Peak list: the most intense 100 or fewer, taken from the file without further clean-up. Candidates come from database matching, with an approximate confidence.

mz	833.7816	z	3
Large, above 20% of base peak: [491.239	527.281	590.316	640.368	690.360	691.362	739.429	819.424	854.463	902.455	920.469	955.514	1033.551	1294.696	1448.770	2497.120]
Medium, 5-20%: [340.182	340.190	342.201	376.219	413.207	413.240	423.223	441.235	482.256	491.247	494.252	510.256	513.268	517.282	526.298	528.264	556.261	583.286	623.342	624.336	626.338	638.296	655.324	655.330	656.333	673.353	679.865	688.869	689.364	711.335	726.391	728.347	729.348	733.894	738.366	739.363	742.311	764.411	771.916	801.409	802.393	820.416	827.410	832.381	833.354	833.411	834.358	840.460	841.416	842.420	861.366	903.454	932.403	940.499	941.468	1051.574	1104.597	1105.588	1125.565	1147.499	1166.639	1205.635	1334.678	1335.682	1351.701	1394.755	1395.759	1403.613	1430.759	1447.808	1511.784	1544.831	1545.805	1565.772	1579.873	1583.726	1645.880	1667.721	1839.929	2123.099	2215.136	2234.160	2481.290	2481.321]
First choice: LIN(deam)ANIVDTPLETAITQTVN(deam)GTAK
How sure: strong, 95%
Modified residues: deamidation on N3 and deamidation on N20
Monoisotopic mass: 2498.3116 Da
From protein: RHS repeat protein (D1632_15390, A0A3M7L862)
Order taken from the database: L1-N3, P10-L11, Q17-T18, G21-K24
Annotated peaks: int PLE at 340.19 | b3 at 342.20 | y4 at 376.22 | int VDTP at 413.21 | b4 at 413.24 | int TPLE at 441.24 | y5 at 491.25 | b5-NH3 at 510.26 | y10^2 at 517.28 | b5 at 527.28 | y6 at 590.32 | b6-NH3 at 623.34 | b6 at 640.37 | y7-H2O at 673.35 | b7 at 739.43 | y15-NH3^2 at 764.41 | y8-H2O at 801.41 | y8-NH3 at 802.39 | y8 at 819.42 | b8 at 854.46 | y9-H2O at 902.46 | y9-H2O isotope at 903.45 | y9 at 920.47 | b9 at 955.51 | y10 at 1033.55 | y11 at 1104.60 | y12 at 1205.64 | b12 at 1294.70 | y13 at 1334.68 | y13 isotope at 1335.68 | y14-NH3 at 1430.76 | b14-H2O at 1448.77 | y15 at 1544.83 | b15 at 1579.87 | y16 at 1645.88

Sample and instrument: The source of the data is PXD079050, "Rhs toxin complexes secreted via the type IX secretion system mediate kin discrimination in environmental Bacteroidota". organism=Chryseobacterium nematophagum. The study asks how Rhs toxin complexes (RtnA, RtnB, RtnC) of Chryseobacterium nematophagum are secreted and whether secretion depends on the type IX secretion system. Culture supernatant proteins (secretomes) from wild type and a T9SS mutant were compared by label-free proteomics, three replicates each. Overnight culture supernatants were filtered and proteins precipitated with TCA, then digested with trypsin by FASP. Peptides were run by nanoLC on a C18 Aurora column coupled to a timsTOF HT in DDA-PASEF mode. The sample: material: culture supernatant (secreted proteins); genotype: wild type; time: overnight culture; extract: TCA precipitation. The peptides result from digestion with trypsin. The mass spectrometer was timsTOF HT.